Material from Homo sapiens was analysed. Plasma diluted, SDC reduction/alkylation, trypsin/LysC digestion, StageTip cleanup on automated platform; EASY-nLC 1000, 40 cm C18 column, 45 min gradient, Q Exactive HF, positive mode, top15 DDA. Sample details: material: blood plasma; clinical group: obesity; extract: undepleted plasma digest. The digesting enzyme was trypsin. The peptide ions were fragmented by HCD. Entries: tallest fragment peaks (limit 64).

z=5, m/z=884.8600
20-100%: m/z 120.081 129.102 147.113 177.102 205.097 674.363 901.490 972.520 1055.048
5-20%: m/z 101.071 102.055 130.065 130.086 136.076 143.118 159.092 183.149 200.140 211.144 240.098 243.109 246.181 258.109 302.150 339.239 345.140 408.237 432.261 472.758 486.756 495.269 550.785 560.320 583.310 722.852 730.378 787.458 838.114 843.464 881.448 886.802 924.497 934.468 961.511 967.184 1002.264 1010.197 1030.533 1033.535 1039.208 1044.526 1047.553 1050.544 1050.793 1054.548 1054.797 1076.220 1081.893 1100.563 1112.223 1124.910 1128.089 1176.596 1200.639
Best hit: GFPIKEDFLEQSEQLFGAKPVSLTGKQEDDLANINQWVK as its M+1 isotope
Posterior probability: 90%
Close rivals: none close
Matched intensity: 77%
Protein match: Alpha-2-antiplasmin (SERPINF2, P08697)
Location: 171-209
Observed mass: 4419.264 Da (M+1 peak)
Assigned peaks: 101.07 = imm(Q) | 102.06 = imm(E) | 120.08 = imm(F) | 129.10 = y1-H2O | 130.09 = y1-NH3 | 147.11 = y1 | 159.09 = imm(W) | 177.10 = a2 | 183.15 = internal-PI-CO | 200.14 = internal-AK | 205.10 = b2 | 211.14 = internal-PI | 240.10 = internal-EQ-H2O | 243.11 = internal-NQ | 246.18 = y2 | 258.11 = internal-EQ | 302.15 = b3 | 339.24 = internal-PIK | 345.14 = internal-EQS | 432.26 = y3 | 560.32 = y4 | 583.31 = internal-PIKED | 674.36 = y5 | 722.85 = y12++ | 730.38 = internal-PIKEDF | 881.45 = b15++ | 886.80 = y24+++ | 901.49 = y7 | 924.50 = y25+++ | 934.47 = b8 | 967.18 = y26+++ | 972.52 = y8 | 1010.20 = y27+++ | 1030.53 = b9-NH3 | 1039.21 = y28+++ | 1047.55 = b9 | 1081.89 = y29+++ | 1112.22 = b30+++ | 1124.91 = y30+++ | 1128.09 = y20++ | 1176.60 = b10 | 1200.64 = y10